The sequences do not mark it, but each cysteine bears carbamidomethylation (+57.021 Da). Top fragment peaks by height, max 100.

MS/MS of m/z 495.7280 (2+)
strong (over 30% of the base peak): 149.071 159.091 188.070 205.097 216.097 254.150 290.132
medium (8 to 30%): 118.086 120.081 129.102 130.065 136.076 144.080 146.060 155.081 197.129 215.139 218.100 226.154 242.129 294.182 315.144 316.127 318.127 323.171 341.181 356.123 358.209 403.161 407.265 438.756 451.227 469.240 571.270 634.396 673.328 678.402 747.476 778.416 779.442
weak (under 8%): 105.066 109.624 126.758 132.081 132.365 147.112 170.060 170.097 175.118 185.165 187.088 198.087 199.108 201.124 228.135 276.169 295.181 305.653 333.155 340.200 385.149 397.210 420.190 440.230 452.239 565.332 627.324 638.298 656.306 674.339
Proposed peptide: WMPGVSQW
Match confidence: 95%
Modifications: none
Elemental formula: C47H63N11O11S
Monoisotopic mass: 989.4429 Da
Bonds covered: 4 of 7
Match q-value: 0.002
Measured neutral mass: 989.441 Da
Cleavage: one end was not made by the enzyme
Residues whose order the peaks leave open: W1-M2, P3-V5
Annotated peaks: Imm-W at 159.091; y1-18 at 187.088; y1 at 205.097; int PGV at 254.150; a2 at 290.132; y2-18 at 315.144; y2-17 at 316.127; b2 at 318.127; y2 at 333.155; int PGVS at 341.181; y3-17 at 403.161; y3 at 420.190; int PGVSQ at 469.240; b5 at 571.270; y6-17 at 656.306; y6 at 673.328

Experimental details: The analysed material came from Cricetulus griseus. The sample: strain: CHO-K1 (monoclonal antibody producing); material: cells; medium: SFM-II; treatment: 37 °C (no shift). The protease used was trypsin. The instrument in this experiment was Orbitrap Eclipse; ions were fragmented by HCD.